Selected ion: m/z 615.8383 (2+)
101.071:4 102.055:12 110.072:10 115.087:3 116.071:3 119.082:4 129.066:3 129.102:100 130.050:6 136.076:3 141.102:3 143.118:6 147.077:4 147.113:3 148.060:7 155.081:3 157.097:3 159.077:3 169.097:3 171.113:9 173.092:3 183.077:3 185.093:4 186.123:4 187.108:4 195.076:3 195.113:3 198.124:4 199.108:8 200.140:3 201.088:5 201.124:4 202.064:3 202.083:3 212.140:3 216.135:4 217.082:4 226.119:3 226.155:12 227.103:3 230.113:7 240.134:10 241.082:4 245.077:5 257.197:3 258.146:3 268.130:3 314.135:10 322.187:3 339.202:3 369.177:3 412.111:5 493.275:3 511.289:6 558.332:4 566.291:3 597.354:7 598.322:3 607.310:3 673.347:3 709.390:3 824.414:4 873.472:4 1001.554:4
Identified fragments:
mz,ion
230.113,b2
558.332,b5
873.472,y9
101.071,imm. Q
1001.554,y10
673.347,b6
Proposed peptide: TQKTVDGPSGKL (very likely)
Modifications: none
Precursor mass error: +0.4 ppm
Matched intensity: 7%
Precursor neutral mass: 1229.662 Da
Order not fixed by the main ion series: T1-Q2, T4-V5, G7-L12

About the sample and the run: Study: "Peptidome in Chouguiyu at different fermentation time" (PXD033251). The sample under study is from Siniperca chuatsi. Conditions of this sample: material: fermented fish (Chouguiyu); treatment: spontaneous fermentation; time: 8 days fermentation; extract: peptide extract (0.01 M HCl, ethanol deproteinised). No digest: the peptides were measured without adding a protease. Acquired on Q Exactive HF with HCD.